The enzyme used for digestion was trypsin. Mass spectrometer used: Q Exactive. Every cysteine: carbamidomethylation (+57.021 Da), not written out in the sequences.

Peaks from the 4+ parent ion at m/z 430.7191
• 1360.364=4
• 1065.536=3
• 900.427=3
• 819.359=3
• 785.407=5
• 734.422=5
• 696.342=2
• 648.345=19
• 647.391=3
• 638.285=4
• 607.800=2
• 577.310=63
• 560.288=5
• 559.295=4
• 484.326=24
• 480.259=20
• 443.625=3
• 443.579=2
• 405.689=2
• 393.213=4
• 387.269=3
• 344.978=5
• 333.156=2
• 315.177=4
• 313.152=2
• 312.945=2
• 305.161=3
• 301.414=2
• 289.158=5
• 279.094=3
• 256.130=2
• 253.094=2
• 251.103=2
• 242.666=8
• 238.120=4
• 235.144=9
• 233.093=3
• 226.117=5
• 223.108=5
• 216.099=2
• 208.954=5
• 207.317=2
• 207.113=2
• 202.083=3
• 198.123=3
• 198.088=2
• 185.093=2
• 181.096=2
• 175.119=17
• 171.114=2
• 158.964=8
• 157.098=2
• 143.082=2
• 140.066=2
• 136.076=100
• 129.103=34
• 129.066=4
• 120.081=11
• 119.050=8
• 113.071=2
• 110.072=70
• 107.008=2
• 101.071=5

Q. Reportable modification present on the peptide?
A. No, nothing to report.

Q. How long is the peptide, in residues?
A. Length: 15 residues.

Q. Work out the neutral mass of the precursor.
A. It comes to 1718.847 Da, via (m/z − 1.00728) × 4.

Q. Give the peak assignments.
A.
136.076: Imm-Y
110.072: Imm-H
577.310: y5
480.259: y4
648.345: y6
175.119: y1
120.081: Imm-F
235.144: a2
785.407: y7
560.288: y5-NH3
289.158: y5(2+)
238.120: internal APS-H2O
559.295: y5-H2O
305.161: y2-NH3
202.083: internal SN
900.427: y8
256.130: internal APS
607.800: y11(2+)
253.094: internal DH
157.098: internal PS-CO
185.093: internal PS

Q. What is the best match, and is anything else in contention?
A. VYDKSNIDHAPSAFR
Chance of being right: 99%